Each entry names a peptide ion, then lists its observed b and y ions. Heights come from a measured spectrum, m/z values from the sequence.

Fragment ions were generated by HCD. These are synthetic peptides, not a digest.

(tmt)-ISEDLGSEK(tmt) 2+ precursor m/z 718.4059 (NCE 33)
343.254 559 b1
376.276 400 y1
430.286 140 b2
505.318 110 y2
559.329 190 b3
592.350 120 y3
649.372 390 y4
674.356 999 b4
762.456 789 y5
787.440 190 b5
844.461 110 b6
877.483 230 y6
931.493 70 b7
1006.525 130 y7
1060.536 160 b8
1093.557 599 y8

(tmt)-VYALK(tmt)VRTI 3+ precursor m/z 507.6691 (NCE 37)
132.102 91 y1
233.150 151 y2
329.239 303 b1
389.251 61 y3
423.292 121 y5++
488.319 91 y4
492.302 182 b2
515.353 121 y7++
517.344 999 b5++
563.339 363 b3
566.878 394 b6++
596.884 484 y8++
676.423 91 b4
845.577 30 y5
1029.698 61 y7

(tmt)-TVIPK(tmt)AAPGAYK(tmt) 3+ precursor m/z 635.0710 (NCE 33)
331.218 110 b1
376.276 80 y1
382.729 70 y5++
418.247 10 y6++
430.286 170 b2
499.344 140 b5++
534.863 310 b6++
539.339 70 y2
543.370 280 b3
570.381 999 b7++
610.376 30 y3
618.908 20 b8++
632.395 20 y8++
647.418 50 b9++
667.398 60 y4
680.921 519 y9++
682.937 60 b10++
737.463 110 y10++
764.450 529 y5
786.997 80 y11++
835.488 70 y6
906.525 40 y7
1360.835 10 y9

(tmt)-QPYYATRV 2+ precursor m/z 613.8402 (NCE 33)
118.086 10 y1
274.187 20 y2
358.229 999 b1
375.235 20 y3
435.229 20 y7++
446.272 30 y4
555.301 260 b7++
609.336 40 y5
618.345 170 b3
772.399 40 y6
781.408 160 b4
852.445 160 b5
869.452 769 y7
953.493 50 b6

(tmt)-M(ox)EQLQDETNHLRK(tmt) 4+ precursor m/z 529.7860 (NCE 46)
266.692 30 y2++
323.234 80 y3++
376.276 480 y1
377.206 959 b1
391.764 180 y4++
448.785 150 y5++
499.309 380 y6++
506.248 909 b2
563.830 470 y7++
621.344 609 y8++
634.307 999 b3
685.373 260 y9++
741.915 30 y10++
747.391 120 b4
782.520 30 y4

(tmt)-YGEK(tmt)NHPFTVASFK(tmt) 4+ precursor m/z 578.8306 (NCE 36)
262.176 20 y2++
376.276 250 y1
393.234 20 b1
396.557 170 b6+++
428.908 50 b7+++
468.781 40 b4++
477.931 120 b8+++
511.614 70 b9+++
523.344 180 y2
525.803 430 b5++
544.636 30 b10+++
568.315 20 b11+++
594.332 999 b6++
610.376 400 y3
681.413 420 y4
716.393 40 b8++
766.917 20 b9++
780.482 150 y5
816.451 10 b10++
881.529 170 y6
1028.598 30 y7
1050.598 20 b5
1125.651 10 y8
1187.657 10 b6

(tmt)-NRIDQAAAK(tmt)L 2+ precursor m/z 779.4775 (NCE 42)
344.213 120 b1
489.360 190 y2
499.783 30 b7++
500.314 240 b2
560.397 190 y3
607.875 40 y9++
613.398 100 b3
631.434 150 y4
702.471 90 y5
713.930 120 b9++
728.425 999 b4
830.530 250 y6
856.484 80 b5
927.521 50 b6
945.557 100 y7
998.558 70 b7
1058.641 60 y8
1069.595 80 b8

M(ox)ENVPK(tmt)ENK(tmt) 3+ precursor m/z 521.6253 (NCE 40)
277.085 180 b2
376.276 140 y1
391.128 160 b3
488.813 80 y4++
490.197 10 b4
490.319 100 y2
537.340 999 y5++
586.874 90 y6++
619.361 100 y3
643.895 60 y7++
708.417 20 y8++
1073.672 30 y5

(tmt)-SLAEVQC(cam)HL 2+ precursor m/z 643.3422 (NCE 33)
269.161 909 y2
317.202 80 b1
429.191 400 y3
430.286 110 b2
501.323 140 b3
557.250 90 y4
577.795 579 b8++
630.366 789 b4
656.318 90 y5
729.434 679 b5
857.493 999 b6
1017.524 879 b7

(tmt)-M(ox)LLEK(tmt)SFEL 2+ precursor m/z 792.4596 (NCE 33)
377.206 666 b1
603.374 333 b3
662.391 333 b7++
726.912 999 b8++
852.503 333 y5
981.545 333 y6

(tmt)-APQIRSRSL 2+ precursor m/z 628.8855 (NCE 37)
132.102 20 y1
219.134 40 y2
301.207 999 b1
375.235 80 y3
398.260 90 b2
441.772 50 b6++
462.267 160 y4
478.785 360 y8++
519.822 939 b7++
526.319 180 b3
563.338 490 b8++
618.368 30 y5
639.403 120 b4
731.452 40 y6
795.504 80 b5
882.536 40 b6
956.564 400 y8

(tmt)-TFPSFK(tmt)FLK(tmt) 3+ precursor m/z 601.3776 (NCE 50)
331.218 999 b1
376.276 539 y1
478.286 460 b2
489.360 320 y2
497.347 10 y4++
570.881 10 y5++
575.339 30 b3
583.852 30 b6++
614.397 20 y6++
636.428 330 y3
662.371 130 b4
662.923 30 y7++
809.440 90 b5
1140.755 10 y5
1166.697 30 b6
1324.839 10 y7

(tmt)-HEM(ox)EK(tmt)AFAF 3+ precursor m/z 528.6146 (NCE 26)
166.086 297 y1
237.123 270 y2
248.639 54 b2++
322.157 135 b3++
367.229 135 b1
384.192 54 y3
386.678 108 b4++
455.229 27 y4
496.272 108 b2
565.307 432 b5++
600.826 999 b6++
674.360 918 b7++
709.879 621 b8++
812.487 54 y5
941.529 54 y6